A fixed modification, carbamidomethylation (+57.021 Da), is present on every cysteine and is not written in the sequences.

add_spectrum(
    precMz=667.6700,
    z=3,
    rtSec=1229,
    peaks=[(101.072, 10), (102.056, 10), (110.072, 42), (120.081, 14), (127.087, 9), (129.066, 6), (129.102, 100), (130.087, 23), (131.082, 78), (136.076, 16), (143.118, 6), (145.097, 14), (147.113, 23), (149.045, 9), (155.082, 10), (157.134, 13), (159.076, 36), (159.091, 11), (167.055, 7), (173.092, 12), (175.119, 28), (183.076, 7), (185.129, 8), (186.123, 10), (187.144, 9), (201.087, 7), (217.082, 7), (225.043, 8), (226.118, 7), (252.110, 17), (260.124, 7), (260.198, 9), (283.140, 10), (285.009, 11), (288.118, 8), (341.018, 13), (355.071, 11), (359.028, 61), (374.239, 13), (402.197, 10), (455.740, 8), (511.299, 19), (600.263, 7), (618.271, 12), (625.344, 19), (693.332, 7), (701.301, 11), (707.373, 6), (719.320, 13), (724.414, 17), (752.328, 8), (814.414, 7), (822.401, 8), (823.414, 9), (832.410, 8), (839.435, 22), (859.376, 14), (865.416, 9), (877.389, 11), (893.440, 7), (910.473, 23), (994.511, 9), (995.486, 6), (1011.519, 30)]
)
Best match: SATN(+0.98)GKSETITADVNHNLK
Certainty: 99%
PTMs: deamidation on N4; Formula: C82H137N25O33; Calculated monoisotopic mass: 1999.9811 Da; Precursor mass error: +3.5 ppm; Intensity explained: 61%; Protein's organism: Homo sapiens; Precursor neutral mass: 1999.988 Da; Stretches of unproven order: S1-A2, N4-T9
Peaks accounted for: {"129.102": "y1-18", "131.082": "a2", "110.072": "H immonium", "159.076": "b2", "1011.519": "y9", "130.087": "y1-17", "147.113": "y1", "910.473": "y8", "839.435": "y7", "511.299": "y4", "625.344": "y5", "724.414": "y6", "252.110": "internal NH", "859.376": "b9-18", "145.097": "internal AT-28", "374.239": "y3", "173.092": "internal AT", "877.389": "b9", "402.197": "internal TN(+0.98)GK", "186.123": "internal GK", "102.056": "E immonium", "155.082": "internal AT-18", "260.198": "y2", "822.401": "y7-17", "288.118": "internal ATN(+0.98)", "455.740": "y8^2+", "260.124": "b3", "217.082": "internal TN(+0.98)", "893.440": "y8-17"}

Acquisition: Sample from Homo sapiens. Cleavage enzyme: trypsin. The peptide ions were fragmented by HCD.